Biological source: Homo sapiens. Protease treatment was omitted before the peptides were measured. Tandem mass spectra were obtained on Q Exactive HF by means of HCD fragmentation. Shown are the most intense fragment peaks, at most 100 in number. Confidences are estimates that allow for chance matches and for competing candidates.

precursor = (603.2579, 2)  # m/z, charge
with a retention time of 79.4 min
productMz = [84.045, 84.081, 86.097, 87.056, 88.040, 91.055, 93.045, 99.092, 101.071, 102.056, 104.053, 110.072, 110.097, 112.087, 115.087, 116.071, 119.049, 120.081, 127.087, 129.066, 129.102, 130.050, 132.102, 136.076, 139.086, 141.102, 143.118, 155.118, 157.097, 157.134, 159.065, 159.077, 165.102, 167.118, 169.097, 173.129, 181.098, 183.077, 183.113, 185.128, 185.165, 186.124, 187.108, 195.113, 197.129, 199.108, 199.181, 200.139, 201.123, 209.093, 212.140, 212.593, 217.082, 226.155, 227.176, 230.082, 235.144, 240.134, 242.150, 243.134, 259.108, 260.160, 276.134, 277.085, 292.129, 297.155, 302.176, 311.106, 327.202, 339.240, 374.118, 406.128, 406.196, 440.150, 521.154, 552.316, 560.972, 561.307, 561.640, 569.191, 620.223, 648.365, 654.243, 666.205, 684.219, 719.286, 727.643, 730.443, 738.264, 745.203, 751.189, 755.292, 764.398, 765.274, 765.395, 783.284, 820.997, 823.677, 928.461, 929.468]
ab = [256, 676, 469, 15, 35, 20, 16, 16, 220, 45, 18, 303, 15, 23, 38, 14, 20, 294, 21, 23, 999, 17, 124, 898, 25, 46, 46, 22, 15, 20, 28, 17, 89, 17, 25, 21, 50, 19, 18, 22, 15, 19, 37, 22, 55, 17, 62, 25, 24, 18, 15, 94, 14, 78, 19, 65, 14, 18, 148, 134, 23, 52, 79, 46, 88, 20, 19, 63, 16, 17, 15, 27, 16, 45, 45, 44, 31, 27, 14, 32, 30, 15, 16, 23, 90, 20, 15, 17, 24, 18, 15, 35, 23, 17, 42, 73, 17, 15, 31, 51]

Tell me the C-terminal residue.
Leucine or isoleucine, symbol L/I.

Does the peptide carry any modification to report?
Yes, the peptide is modified: oxidation on M2.

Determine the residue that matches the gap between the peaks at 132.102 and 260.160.
Here the gap is 128.058, a match for glutamine (Q) with its residue mass of 128.059.

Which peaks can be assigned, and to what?
84.045	imm E-H2O
86.097	imm L/I
88.040	imm D
101.071	imm Q
102.056	imm E
104.053	imm M
132.102	y1
136.076	imm Y
242.150	y2-H2O
243.134	y2-NH3
260.160	y2
311.106	b2
374.118	int. EED
406.128	int. M(ox)EE
406.196	y3-NH3
440.150	b3
521.154	int. M(ox)EED
569.191	b4
620.223	b5-CH4SO
666.205	b5-H2O
684.219	b5
719.286	b6-CH4SO
755.292	a6
765.274	b6-H2O
783.284	b6

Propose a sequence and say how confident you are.
YM(ox)EEDVYQL
Confidence: 0.99

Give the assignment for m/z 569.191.
What appears at m/z 569.191 is b4, namely the first 4 residues (YMEE), charge 1+.